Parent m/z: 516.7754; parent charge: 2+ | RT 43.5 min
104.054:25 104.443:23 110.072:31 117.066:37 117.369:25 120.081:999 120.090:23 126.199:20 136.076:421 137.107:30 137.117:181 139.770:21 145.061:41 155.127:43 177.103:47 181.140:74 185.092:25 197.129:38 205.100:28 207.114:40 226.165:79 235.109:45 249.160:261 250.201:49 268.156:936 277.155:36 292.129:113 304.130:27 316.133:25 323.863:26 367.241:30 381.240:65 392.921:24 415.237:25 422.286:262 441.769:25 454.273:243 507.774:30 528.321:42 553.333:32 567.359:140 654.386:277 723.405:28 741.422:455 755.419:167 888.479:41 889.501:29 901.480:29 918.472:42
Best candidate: SGFSSISVSR[+6.0201]
Probability correct: 99%
Elemental formula: C37[13C]6H71N13O16 | Theoretical neutral mass: 1031.5343 Da | Error: +1.9 ppm | Matched intensity: 46% | Cleavages seen: 7 of 9 | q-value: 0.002 | Neutral mass: 1031.536 Da | Order taken from the database: S1-G2, V8-S9
Ions assigned: 117.066 a2, 120.081 immonium F, 145.061 b2, 177.103 int GF-CO, 181.140 y1, 205.100 int GF, 207.114 int FS-CO, 235.109 int FS, 292.129 b3, 367.241 y3, 454.273 y4, 507.774 parent-H2O 2+, 567.359 y5, 654.386 y6, 723.405 y7-H2O, 741.422 y7

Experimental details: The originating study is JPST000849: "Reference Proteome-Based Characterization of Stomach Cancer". Sample origin: Homo sapiens. Recorded for this sample: strain: MKN-74; material: cells; health: stomach cancer; fraction: fraction 7. Digestion was done with trypsin. Setup: Q Exactive, HCD.